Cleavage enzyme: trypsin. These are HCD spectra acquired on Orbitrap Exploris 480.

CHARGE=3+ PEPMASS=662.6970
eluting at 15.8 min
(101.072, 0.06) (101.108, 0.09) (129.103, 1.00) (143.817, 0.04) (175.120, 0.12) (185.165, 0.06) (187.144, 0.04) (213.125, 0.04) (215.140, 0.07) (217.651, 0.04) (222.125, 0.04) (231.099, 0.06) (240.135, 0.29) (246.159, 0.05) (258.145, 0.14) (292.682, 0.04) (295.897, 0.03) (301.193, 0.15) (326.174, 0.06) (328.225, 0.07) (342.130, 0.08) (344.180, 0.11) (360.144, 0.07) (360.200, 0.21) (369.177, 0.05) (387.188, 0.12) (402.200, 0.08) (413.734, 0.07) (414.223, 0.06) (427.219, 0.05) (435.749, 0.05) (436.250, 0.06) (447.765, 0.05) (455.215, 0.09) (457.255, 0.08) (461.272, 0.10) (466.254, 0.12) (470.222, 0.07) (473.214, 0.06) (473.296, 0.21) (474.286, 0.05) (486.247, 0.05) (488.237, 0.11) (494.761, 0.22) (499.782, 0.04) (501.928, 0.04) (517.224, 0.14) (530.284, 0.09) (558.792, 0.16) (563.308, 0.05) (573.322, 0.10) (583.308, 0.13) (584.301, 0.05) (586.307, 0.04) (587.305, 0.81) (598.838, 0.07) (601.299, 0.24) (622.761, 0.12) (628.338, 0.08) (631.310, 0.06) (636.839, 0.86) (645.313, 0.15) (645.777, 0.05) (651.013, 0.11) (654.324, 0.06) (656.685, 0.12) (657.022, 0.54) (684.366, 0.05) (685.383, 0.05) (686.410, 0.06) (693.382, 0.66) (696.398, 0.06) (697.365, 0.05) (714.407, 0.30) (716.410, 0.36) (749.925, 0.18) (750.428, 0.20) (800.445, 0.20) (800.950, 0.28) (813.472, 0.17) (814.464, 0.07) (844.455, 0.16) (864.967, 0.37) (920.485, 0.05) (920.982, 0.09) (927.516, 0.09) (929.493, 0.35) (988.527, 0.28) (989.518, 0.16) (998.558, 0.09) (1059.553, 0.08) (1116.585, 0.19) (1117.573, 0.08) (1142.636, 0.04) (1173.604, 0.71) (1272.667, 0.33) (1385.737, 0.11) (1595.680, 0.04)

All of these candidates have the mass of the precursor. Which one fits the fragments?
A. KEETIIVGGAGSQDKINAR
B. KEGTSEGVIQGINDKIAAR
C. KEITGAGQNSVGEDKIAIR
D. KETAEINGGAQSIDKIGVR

A. Matched ions (b and y): 32 for A, 5 for B, 4 for C and 6 for D.

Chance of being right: 99%
Peak identities:
| m/z | ion |
|---|---|
| 175.12 | y1 |
| 246.16 | y2 |
| 360.20 | y3 |
| 301.19 | y5++ |
| 716.41 | y6 |
| 844.46 | y7 |
| 466.25 | y8++ |
| 988.53 | y9 |
| 494.76 | y9++ |
| 1059.55 | y10 |
| 530.28 | y10++ |
| 1116.59 | y11 |
| 558.79 | y11++ |
| 1173.60 | y12 |
| 587.31 | y12++ |
| 1272.67 | y13 |
| 636.84 | y13++ |
| 1385.74 | y14 |
| 693.38 | y14++ |
| 749.93 | y15++ |
| 800.45 | y16++ |
| 864.97 | y17++ |
| 929.49 | y18++ |
| 258.15 | b2 |
| 387.19 | b3 |
| 488.24 | b4 |
| 714.41 | b6 |
| 813.47 | b7 |
| 435.75 | b8++ |
| 927.52 | b9 |
| 998.56 | b10 |
| 499.78 | b10++ |
| 292.68 | y5-NH3++ |
| 413.73 | y7-H2O++ |
| 414.22 | y7-NH3++ |
| 486.25 | y9-NH3++ |
| 684.37 | y14-H2O++ |
| 920.49 | y18-H2O++ |
| 920.98 | y18-NH3++ |
| 240.14 | b2-H2O |
| 369.18 | b3-H2O |
| 470.22 | b4-H2O |
| 583.31 | b5-H2O |
| 584.30 | b5-NH3 |
| 696.40 | b6-H2O |
| 101.11 | a1 |
| 686.41 | a6 |
| 656.69 | prec-H2O+++ |
| 657.02 | prec-NH3+++ |
| 187.14 | TI-CO internal |
| 215.14 | TI internal |
| 231.10 | ET internal |
| 326.17 | ETI-H2O internal |
| 328.23 | TII internal |
| 342.13 | EET-H2O internal |
| 344.18 | ETI internal |
| 360.14 | EET internal |
| 101.07 | immonium Q |
| 436.25 | b8++ iso1 |
| 750.43 | y15++ iso1 |
| 800.95 | y16++ iso1 |